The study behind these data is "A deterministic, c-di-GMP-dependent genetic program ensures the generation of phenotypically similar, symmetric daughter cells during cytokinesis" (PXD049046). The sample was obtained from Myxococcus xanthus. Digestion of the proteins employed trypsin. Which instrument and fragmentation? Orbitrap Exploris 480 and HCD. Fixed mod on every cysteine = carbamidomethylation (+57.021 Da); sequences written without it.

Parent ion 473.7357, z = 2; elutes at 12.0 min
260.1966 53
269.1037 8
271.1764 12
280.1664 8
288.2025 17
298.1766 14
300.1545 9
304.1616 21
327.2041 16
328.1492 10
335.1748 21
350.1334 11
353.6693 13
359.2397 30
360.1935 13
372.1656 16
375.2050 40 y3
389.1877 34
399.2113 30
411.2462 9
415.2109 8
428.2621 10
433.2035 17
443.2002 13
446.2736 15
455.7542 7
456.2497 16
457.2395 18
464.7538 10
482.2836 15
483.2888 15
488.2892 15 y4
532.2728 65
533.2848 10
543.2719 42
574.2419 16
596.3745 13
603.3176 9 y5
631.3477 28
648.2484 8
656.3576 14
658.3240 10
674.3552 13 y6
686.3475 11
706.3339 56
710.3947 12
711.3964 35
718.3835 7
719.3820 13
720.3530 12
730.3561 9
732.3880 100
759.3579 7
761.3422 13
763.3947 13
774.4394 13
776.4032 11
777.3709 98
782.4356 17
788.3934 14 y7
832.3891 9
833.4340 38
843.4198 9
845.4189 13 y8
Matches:
1) TGNADLPMK	0.90
Modified residues: none
Matched intensity: 8%
Bonds covered: 6 of 8
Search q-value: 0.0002
Precursor neutral mass: 945.457 Da
Likely also present: YADLAVHR/2 at m/z 472.75, with 350.1334: b3; 411.2462: y3; 482.2836: y4; 710.3947: y6